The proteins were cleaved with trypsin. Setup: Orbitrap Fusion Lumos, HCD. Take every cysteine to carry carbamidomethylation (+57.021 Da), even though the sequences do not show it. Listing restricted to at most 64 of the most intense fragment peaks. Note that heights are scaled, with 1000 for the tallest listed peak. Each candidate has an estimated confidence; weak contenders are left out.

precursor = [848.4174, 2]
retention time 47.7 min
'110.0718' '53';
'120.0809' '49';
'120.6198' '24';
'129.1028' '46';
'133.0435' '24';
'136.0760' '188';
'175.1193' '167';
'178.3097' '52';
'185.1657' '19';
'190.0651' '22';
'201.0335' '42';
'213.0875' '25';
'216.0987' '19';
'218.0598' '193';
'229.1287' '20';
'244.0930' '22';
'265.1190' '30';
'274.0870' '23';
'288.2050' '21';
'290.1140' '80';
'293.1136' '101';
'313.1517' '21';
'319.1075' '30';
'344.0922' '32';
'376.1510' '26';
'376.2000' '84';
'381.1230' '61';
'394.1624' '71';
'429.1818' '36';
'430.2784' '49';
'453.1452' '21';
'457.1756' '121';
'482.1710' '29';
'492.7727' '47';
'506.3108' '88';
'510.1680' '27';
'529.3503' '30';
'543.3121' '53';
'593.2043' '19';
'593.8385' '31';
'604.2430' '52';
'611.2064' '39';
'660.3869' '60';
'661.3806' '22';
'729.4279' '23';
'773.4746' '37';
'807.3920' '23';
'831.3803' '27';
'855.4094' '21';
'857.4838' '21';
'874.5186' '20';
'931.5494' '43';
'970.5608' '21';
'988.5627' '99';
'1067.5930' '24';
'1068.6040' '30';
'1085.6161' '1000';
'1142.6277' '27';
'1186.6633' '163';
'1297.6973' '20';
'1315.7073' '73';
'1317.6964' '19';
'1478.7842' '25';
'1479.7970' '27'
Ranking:
1. GCYETPGGTIMVAALR (prob. 0.99)
Modified residues: only the fixed ones
Molecular formula: C72H118N20O23S2
Calculated monoisotopic mass: 1694.8120 Da
Precursor mass error: +4.9 ppm
Cleavages seen: 13 of 15
Neutral mass: 1694.820 Da
Order taken from the database: G1-C2
Fragment annotation: Imm-C(cam) = 133.0435 | Imm-Y = 136.0760 | y1 = 175.1193 | a2 = 190.0651 | internal GGT = 216.0987 | b2 = 218.0598 | internal YE-CO = 265.1190 | y2 = 288.2050 | internal YE = 293.1136 | internal TPGG = 313.1517 | internal YET-H2O = 376.1510 | b3 = 381.1230 | internal YET = 394.1624 | y4 = 430.2784 | internal CYE = 453.1452 | a4 = 482.1710 | b4 = 510.1680 | y5 = 529.3503 | y11²⁺ = 543.3121 | b5-H2O = 593.2043 | y12²⁺ = 593.8385 | y6 = 660.3869 | y7 = 773.4746 | y8-NH3 = 857.4838 | y8 = 874.5186 | y9 = 931.5494 | y10-H2O = 970.5608 | y10 = 988.5627 | y11-H2O = 1067.5930 | y11-H2O+i = 1068.6040 | y11 = 1085.6161 | y12 = 1186.6633 | y13-H2O = 1297.6973 | y13 = 1315.7073 | y14 = 1478.7842 | y14+i = 1479.7970